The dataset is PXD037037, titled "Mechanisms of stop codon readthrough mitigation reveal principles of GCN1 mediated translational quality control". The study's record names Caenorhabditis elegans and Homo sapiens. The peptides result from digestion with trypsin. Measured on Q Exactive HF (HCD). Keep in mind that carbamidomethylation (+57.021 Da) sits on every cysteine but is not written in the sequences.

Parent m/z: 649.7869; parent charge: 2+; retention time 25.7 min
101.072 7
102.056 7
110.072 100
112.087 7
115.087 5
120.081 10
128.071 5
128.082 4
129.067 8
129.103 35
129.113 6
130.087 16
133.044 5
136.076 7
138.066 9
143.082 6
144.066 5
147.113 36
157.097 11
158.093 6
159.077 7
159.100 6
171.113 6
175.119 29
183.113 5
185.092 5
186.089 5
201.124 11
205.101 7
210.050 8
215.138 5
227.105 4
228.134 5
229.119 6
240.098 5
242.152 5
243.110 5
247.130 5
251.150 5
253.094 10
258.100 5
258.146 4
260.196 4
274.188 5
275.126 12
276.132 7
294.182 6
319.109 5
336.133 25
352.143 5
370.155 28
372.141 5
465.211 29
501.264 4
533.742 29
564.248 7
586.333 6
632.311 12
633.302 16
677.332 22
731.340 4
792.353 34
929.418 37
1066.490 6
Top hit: not identified
Precursor neutral mass: 1297.559 Da